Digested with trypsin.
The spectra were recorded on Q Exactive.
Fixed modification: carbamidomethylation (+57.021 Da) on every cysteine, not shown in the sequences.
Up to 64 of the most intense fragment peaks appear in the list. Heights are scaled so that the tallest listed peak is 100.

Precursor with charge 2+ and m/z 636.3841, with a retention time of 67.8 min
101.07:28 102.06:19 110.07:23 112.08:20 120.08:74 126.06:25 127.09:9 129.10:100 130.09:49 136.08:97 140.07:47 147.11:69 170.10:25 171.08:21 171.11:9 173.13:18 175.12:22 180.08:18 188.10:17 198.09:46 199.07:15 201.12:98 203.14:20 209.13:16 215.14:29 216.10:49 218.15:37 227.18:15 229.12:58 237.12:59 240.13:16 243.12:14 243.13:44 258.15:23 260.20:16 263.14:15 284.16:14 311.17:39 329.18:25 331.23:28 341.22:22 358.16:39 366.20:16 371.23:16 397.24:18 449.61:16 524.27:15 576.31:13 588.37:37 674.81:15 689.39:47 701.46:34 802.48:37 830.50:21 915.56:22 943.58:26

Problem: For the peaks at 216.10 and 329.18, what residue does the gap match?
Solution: Gap 113.08: leucine or isoleucine (L/I), residue mass 113.08.

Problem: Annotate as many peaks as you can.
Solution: 129.10 is y1-H2O; 201.12 is y2-NH3; 147.11 is y1; 216.10 is b2; 130.09 is y1-NH3; 198.09 is b2-H2O; 311.17 is b3-H2O; 588.37 is y6; 218.15 is y2; 701.46 is y7; 331.23 is y3; 101.07 is a1; 943.58 is y9; 329.18 is b3; 258.15 is internal LGS; 830.50 is y8; 102.06 is imm E; 188.10 is a2; 240.13 is internal LGS-H2O; 371.23 is internal LGSL; 199.07 is b2-NH3

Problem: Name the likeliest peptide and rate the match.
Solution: QSILELGSLLAK
Estimated probability: 99%

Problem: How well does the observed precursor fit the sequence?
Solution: A theoretical m/z of 636.3821 puts the error at +3.1 ppm.